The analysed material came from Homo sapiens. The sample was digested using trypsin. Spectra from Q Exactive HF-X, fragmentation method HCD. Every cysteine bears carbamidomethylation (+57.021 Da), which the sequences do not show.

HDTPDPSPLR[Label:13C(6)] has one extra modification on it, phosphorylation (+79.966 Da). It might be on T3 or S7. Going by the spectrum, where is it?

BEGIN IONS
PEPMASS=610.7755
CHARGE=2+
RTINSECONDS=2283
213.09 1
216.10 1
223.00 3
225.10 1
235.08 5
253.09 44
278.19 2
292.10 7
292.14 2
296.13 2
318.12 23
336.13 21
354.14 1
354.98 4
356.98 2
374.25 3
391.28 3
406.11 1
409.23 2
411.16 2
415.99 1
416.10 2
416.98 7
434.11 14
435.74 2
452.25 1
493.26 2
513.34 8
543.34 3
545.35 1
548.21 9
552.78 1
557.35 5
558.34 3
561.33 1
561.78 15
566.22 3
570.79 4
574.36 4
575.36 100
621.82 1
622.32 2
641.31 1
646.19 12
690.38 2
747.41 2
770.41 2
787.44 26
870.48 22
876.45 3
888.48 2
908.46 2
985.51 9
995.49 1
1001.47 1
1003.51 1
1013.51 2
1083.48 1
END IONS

The peptide is HDT[Phospho]PDPSPLR[Label:13C(6)], with the modification on T3. The observation of b3 at 434.11, y5 at 575.36 and y7 at 787.44 is consistent with T3 and inconsistent with S7.

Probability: 99%
Assigned peaks: 575.36 [y5], 253.09 [b2], 787.44 [y7], 870.48 [y8-H3PO4], 336.13 [b3-H3PO4], 561.78 [p-H3PO4++], 434.11 [b3], 646.19 [b5], 985.51 [y9-H3PO4], 548.21 [b5-H3PO4], 235.08 [b2-H2O], 557.35 [y5-H2O], 374.25 [y3-NH3], 391.28 [y3], 558.34 [y5-NH3], 435.74 [y8-H3PO4++], 493.26 [y9-H3PO4++], 416.10 [b3-H2O], 690.38 [y6], 770.41 [y7-NH3], 1083.48 [y9], 225.10 [a2], 213.09 [internal PD], 406.11 [a3]